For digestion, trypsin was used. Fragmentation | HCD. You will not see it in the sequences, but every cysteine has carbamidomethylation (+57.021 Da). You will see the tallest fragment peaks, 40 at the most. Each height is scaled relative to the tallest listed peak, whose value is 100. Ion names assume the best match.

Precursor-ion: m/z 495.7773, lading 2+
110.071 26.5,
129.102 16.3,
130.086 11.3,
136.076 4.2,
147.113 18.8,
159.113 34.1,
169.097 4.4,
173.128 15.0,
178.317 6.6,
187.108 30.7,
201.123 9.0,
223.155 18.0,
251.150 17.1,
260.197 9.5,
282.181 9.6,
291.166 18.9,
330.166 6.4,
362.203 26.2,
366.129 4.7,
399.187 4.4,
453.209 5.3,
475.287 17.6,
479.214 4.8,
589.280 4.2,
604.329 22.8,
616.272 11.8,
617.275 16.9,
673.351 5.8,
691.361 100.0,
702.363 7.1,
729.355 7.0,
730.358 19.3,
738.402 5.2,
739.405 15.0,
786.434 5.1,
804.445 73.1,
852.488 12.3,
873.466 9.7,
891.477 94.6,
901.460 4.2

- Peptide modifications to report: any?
  No, nothing to report.

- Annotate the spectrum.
  y1-H2O: 129.102
y1-NH3: 130.086
y1: 147.113
a2: 159.113
b2-H2O: 169.097
int. SL-CO: 173.128
b2: 187.108
int. SL: 201.123
b3-H2O: 282.181
y3: 291.166
int. LSE: 330.166
y4: 362.203
y5: 475.287
y6: 604.329
y7-H2O: 673.351
y7: 691.361
b8-H2O: 739.405
y8-H2O: 786.434
y8: 804.445
y9-H2O: 873.466
y9: 891.477

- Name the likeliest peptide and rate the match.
  VSLSEIAGSK [confident, 99%]
Probable co-eluting peptide: HLSDYLLK [z=2] - b2 251.150, y2 260.197, b4 453.209, b5 616.272, b6 729.355, y6 738.402